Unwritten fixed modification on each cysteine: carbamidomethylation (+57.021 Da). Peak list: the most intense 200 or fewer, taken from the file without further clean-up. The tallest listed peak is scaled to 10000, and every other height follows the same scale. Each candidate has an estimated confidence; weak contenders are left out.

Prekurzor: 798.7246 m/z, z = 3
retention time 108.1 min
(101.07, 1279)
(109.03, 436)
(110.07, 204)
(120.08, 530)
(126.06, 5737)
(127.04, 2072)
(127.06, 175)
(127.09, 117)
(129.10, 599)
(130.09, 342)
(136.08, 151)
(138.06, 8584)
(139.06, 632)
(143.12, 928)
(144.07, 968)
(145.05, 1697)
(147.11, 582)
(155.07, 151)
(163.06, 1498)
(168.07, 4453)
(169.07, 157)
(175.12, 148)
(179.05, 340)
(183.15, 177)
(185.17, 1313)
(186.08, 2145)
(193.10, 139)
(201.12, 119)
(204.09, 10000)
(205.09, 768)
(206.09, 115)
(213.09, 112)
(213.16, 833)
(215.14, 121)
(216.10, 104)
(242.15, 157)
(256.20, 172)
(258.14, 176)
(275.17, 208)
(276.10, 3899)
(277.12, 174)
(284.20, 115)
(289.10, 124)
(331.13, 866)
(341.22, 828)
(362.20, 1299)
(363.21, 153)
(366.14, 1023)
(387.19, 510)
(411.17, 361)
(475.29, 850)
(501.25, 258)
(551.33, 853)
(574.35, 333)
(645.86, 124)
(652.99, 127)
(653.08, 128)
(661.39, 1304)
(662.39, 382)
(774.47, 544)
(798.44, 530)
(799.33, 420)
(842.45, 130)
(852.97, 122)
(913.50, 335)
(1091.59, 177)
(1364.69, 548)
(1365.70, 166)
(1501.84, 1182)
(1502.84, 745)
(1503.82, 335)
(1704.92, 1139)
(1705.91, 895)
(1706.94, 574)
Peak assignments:
| m/z | ion |
|---|---|
| 101.07 | imm. Q |
| 129.10 | y1-H2O |
| 130.09 | y1-NH3 |
| 138.06 | HexNAc fragment |
| 139.06 | HexNAc fragment M+1 |
| 144.07 | HexNAc fragment |
| 147.11 | y1 |
| 168.07 | HexNAc-2H2O |
| 169.07 | HexNAc-2H2O M+1 |
| 185.17 | a2 |
| 186.08 | HexNAc-H2O |
| 201.12 | internal IS |
| 204.09 | HexNAc |
| 205.09 | HexNAc M+1 |
| 206.09 | HexNAc M+2 |
| 213.16 | b2 |
| 216.10 | internal SQ |
| 242.15 | internal LQ |
| 258.14 | y2-NH3 |
| 275.17 | y2 |
| 289.10 | internal QC |
| 341.22 | b3 |
| 362.20 | y3 |
| 363.21 | y3 M+1 |
| 366.14 | HexHexNAc |
| 475.29 | y4 |
| 501.25 | b4 |
| 574.35 | y5 |
| 661.39 | y6 |
| 662.39 | y6 M+1 |
| 774.47 | y7 |
| 852.97 | Y1++ |
| 1501.84 | Y0 |
| 1502.84 | Y0 M+1 |
| 1704.92 | Y1 |
| 1705.91 | Y1 M+1 |
Putative peptide: VLQCLN(+892.32)ISVLSQK (prob. 0.90)
Calculated monoisotopic mass: 2393.1506 Da | Precursor mass error: +0.6 ppm | Share of listed intensity explained: 64% | Cleavages seen: 10 of 12 | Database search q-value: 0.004 | Protein: Kallikrein-5 (KLK5, Q9Y337) | Residues: 203-215 | Species: Homo sapiens

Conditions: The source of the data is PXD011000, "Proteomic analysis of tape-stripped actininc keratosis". The sample under study is from Homo sapiens. Sample conditions: material: skin stratum corneum (tape strip); clinical group: actinic keratosis lesion. Digestion protease: trypsin. These are HCD spectra acquired on Q Exactive.